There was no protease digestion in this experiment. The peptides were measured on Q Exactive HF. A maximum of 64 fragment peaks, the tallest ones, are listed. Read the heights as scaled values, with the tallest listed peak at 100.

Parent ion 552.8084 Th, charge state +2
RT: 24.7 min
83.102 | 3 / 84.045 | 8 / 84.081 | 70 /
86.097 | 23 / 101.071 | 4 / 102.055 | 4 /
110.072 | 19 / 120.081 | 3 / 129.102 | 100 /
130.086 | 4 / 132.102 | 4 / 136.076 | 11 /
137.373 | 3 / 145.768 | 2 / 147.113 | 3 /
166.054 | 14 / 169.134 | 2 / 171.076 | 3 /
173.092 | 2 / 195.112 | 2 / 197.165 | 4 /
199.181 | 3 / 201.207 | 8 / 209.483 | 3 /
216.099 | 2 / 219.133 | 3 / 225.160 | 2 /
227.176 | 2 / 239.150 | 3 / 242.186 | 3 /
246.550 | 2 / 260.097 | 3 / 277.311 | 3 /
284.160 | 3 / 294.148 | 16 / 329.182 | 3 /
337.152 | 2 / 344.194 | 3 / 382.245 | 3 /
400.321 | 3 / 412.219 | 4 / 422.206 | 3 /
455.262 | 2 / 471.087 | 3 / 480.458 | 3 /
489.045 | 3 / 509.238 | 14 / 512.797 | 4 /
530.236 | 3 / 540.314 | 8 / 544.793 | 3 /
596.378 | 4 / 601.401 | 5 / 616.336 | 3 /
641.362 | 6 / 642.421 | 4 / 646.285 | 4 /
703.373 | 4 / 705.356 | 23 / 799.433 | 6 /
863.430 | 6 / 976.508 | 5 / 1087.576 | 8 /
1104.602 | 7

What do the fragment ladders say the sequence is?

At charge 2+, a precursor m/z of 552.8084 gives a neutral mass of 1103.602 Da.

The y ladder begins at 19.018 (water plus a proton) and is read from the C-terminus:
y1 166.054: +147.036 = M(+15.99)
y2 294.148: +128.094 = K
y3 422.206: +128.058 = Q
y4 509.238: +87.032 = S
y6 705.356: +196.118 = a gap that could be P + V
y8 863.430: +158.074 = a gap that could be A + S, or G + T
y9 976.508: +113.078 = L/I
Last y -> MH+ (whole peptide): 128.10 = K

b ladder as read from the N-terminus, with a proton (1.007) as the base:
b2 242.186: +241.179 = a gap that could be K + L/I
b ion 596.378: +354.192 = residues not identified by this step

That gives KL[158.074 Da][196.118 Da]SQKM[Oxidation]; these steps do not settle the rest. Leu and Ile weigh the same, so both are written L.

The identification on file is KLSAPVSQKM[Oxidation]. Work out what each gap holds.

158.074: SA, 158.069 by calculation
196.118: PV, 196.121 by calculation
The peptide's calculated mass is 1103.601 Da.

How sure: 0.99
Fragment ions: Imm-Q-NH3 at 84.05, Imm-K-NH3 at 84.08, Imm-L/I at 86.10, Imm-Q at 101.07, y1-CH4SO at 102.06, y1 at 166.05, b2-NH3 at 225.16, b2 at 242.19, internal-PVS at 284.16, y2 at 294.15, internal-SQK at 344.19, b4-H2O at 382.25, internal-PVSQ at 412.22, y3 at 422.21, y4 at 509.24, internal-PVSQK at 540.31, b6 at 596.38, y6-CH4SO at 641.36, y6 at 705.36, y8-CH4SO at 799.43, y8 at 863.43, y9 at 976.51, prec at 1104.60